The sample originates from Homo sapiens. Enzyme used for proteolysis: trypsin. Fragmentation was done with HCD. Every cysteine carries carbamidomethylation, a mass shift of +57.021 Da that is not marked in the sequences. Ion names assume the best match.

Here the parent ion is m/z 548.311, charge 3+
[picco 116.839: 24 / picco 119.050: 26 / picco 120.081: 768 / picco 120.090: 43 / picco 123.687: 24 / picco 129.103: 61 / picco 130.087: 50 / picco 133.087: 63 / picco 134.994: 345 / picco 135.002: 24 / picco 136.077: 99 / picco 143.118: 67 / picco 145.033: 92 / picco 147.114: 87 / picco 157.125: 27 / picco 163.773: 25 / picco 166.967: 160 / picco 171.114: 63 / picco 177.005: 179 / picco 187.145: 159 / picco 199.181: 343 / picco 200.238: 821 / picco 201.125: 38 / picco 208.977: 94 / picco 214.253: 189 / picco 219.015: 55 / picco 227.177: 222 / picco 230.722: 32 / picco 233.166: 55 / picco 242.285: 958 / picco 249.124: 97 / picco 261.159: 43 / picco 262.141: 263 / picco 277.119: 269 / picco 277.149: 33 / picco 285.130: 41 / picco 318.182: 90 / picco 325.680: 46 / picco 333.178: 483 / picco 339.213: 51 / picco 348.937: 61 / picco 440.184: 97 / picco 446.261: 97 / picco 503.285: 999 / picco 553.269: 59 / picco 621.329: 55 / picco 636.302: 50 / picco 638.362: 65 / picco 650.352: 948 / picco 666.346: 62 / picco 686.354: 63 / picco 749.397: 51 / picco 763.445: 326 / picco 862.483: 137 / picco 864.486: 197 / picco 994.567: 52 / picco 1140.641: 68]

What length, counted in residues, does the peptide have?
14 amino acid residues.

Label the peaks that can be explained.
y1 +K (147.11) | y2 +D (262.14) | y3 +A (333.18) | y4 +I (446.26) | y6 +FG (650.35) | y6^2 (325.68) | y7 +L (763.45) | y8 +T (864.49) | b2 +LL (227.18) | b4 +FE (503.29) | b5 +Y (666.35) | b9 (1140.64) | y1-18 (129.10) | y1-17 (130.09) | b7-18 (862.48) | a2 (199.18) | GI-28 internal (143.12) | GI internal (171.11) | LF-28 internal (233.17) | FE-28 internal (249.12) | LF internal (261.16) | FE internal (277.12) | LFG internal (318.18) | FEY internal (440.18) | LFEY internal (553.27) | immonium F (120.08) | immonium Y (136.08)

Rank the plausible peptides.
LLFEYLTLFGIADK, 99%

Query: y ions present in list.
y1, y2, y3, y4, y6, y7 and y8.

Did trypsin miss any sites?
Zero missed sites.

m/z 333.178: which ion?
That's y3 at m/z 333.178, in other words the last 3 residues (ADK), charge 1+.

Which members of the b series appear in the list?
b2, b4, b5 and b9.